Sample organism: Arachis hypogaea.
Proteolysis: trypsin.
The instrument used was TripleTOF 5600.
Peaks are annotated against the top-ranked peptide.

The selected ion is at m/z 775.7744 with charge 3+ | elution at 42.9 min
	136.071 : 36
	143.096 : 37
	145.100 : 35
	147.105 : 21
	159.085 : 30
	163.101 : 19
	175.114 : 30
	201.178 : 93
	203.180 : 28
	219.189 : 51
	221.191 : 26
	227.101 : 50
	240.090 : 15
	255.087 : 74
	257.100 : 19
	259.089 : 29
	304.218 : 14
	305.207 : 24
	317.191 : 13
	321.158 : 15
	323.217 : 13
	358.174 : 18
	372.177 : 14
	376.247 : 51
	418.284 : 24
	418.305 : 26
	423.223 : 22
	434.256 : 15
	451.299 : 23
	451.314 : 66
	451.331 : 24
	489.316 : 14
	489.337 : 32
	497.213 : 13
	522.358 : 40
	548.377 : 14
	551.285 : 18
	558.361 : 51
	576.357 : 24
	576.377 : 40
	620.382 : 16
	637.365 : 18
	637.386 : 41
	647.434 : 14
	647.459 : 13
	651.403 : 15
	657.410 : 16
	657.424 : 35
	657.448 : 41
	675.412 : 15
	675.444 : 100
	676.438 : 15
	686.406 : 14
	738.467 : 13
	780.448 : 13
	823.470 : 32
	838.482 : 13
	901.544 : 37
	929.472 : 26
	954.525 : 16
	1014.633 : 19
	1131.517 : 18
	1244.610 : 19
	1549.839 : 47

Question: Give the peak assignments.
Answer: 451.314 y1 +K[+304.2054], 522.358 y2 +A, 637.386 y3 +D, 823.470 y4 +W, 954.525 y5 +M, 376.247 b1 +[+304.2054]-A, 489.337 b2 +L, 576.357 b3 +S, 675.444 b4 +V, 901.544 b6 +PE, 1014.633 b7 +L, 558.361 b3-H2O, 657.424 b4-H2O, 548.377 a3, 358.174 TQQ internal

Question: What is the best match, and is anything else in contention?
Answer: [+304.2054]-ALSVPELTQQMWDAK[+304.2054] (confidence 99%)

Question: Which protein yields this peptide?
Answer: Tubulin beta chain (Ahy_B02g060954, A0A445AJN6), residues 283 to 297.